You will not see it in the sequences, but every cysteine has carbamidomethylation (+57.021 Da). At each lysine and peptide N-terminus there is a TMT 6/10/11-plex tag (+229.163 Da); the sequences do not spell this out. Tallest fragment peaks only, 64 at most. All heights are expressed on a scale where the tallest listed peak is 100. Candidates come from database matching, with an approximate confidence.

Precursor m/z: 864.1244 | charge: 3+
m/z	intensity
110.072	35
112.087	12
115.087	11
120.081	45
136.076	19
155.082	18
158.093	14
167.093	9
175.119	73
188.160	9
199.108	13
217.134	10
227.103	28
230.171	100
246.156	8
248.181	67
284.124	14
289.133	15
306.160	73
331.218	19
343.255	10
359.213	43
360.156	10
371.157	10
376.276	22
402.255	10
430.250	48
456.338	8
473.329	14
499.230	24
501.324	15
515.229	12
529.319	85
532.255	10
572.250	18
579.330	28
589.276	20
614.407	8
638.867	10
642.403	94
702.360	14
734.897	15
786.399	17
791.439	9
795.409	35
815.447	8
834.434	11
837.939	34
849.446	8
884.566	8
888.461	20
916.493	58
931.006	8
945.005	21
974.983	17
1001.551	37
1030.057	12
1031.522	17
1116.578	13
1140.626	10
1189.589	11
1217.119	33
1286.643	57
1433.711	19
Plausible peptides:
1. EAVLPFDRFPGTDTLLGPEMR	confident
Formula: C114[13C]4H185N28[15N]O34S; Error: +1.9 ppm; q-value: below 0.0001; From protein: Carbamoyl phosphate synthase large chain (carB, Q31QC6); Residues: 915-935; Taxon: Synechococcus elongatus; Order taken from the database: P5-D7, G11-T12, P18-E19
Peak labels: [(175.12, "y1"), (306.16, "y2"), (532.26, "y4"), (589.28, "y5"), (702.36, "y6"), (815.45, "y7"), (916.49, "y8"), (1031.52, "y9"), (1189.59, "y11"), (1286.64, "y12"), (1433.71, "y13"), (795.41, "y14^2"), (974.98, "y17^2"), (1116.58, "y20^2"), (359.21, "b1"), (430.25, "b2"), (529.32, "b3"), (642.40, "b4"), (1001.55, "b7"), (579.33, "b8^2"), (837.94, "b13^2"), (888.46, "b14^2"), (945.01, "b15^2"), (1030.06, "b17^2"), (158.09, "y1-17"), (289.13, "y2-17"), (515.23, "y4-17"), (572.25, "y5-17"), (786.40, "y14-18^2"), (1140.63, "b8-17"), (331.22, "a1"), (402.26, "a2"), (501.32, "a3"), (614.41, "a4"), (155.08, "internal PG"), (199.11, "internal PE-28"), (227.10, "internal PE"), (284.12, "internal GPE"), (360.16, "internal PFD"), (371.16, "internal PGTD"), (112.09, "imm. R-17"), (120.08, "imm. F"), (230.17, "tag ion")]

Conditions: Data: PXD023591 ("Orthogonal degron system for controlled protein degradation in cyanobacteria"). Organism of origin: Synechococcus elongatus PCC 7942 = FACHB-805. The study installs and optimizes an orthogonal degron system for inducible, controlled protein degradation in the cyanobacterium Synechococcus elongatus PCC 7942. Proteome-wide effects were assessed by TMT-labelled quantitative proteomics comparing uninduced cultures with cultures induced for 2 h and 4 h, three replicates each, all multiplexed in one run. Recorded for this sample: strain: PCC 7942; method: TMT labelling, nanoLC-MS/MS Q Exactive HF-X, HCD DDA; mixed conditions: uninduced, 2 h induced, 4 h induced degron system (3 replicates each). Enzyme used for proteolysis: trypsin.